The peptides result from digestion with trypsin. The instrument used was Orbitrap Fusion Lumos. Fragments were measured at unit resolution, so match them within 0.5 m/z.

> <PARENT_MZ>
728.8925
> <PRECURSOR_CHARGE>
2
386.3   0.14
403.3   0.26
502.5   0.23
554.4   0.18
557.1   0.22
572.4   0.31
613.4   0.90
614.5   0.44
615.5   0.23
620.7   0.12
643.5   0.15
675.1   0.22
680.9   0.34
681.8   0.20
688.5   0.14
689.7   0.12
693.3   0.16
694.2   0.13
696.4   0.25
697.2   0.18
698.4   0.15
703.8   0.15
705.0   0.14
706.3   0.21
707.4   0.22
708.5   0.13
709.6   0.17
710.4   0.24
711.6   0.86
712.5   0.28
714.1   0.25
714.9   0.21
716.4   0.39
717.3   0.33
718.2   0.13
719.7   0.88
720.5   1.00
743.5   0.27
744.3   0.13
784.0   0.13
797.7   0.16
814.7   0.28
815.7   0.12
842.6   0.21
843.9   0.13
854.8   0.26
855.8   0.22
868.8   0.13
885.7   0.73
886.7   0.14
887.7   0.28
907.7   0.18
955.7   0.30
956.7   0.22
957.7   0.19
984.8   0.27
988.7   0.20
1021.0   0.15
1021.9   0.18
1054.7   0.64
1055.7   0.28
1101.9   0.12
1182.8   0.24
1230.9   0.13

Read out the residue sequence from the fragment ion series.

The precursor at m/z 728.8925, charge 2+, has a neutral mass of 1455.770 Da.

From the C-terminus, the y series, with water plus one proton (19.018) as its origin:
y? 403.3: +384.3 = a gap, left open
y? 502.5: +99.2 = V
y? 743.5: +241.0 = a gap that could be K/Q + L/I
y? 814.7: +71.2 = A
y? 885.7: +71.0 = A
y? 984.8: +99.1 = V
Last y ion to whole peptide (MH+): 472.0 = a gap, left open

The b ladder begins at 1.007 (a proton) and is read from the N-terminus:
b? 572.4: +571.4 = a gap, left open
b? 643.5: +71.1 = A
b? 842.6: +199.1 = a gap that could be A + K/Q
b? 955.7: +113.1 = L/I
b? 1054.7: +99.0 = V
b? 1182.8: +128.1 = K/Q
Whole peptide (MH+, less water) minus the last b ion: 256.0 = maybe K/Q + K/Q

b 842.6 plus y 743.5 differs from the neutral mass plus two protons by 128.3 = K/Q

Putting the steps together: <472.0>VAA(K/Q)LV(K/Q)<256.0>. This is not a full sequence. L is written for L/I.

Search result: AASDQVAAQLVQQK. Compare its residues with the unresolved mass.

Gap 472.0 -> AASDQ (472.192)
Gap 256.0 -> QK (256.154)
Whole peptide: calculated 1455.768 Da, measured 1455.770.

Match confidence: very high, 99%
Assignments: 403.3 [y3+], 502.5 [y4+], 554.4 [b6-H2O+], 557.1 [y10++], 572.4 [b6+], 643.5 [b7+], 719.7 [precursor-H2O++], 743.5 [y6+], 744.3 [y6+ iso1], 814.7 [y7+], 815.7 [y7+ iso1], 842.6 [b9+], 885.7 [y8+], 886.7 [y8+ iso1], 955.7 [b10+], 956.7 [b10+ iso1], 984.8 [y9+], 1054.7 [b11+], 1055.7 [b11+ iso1], 1182.8 [b12+]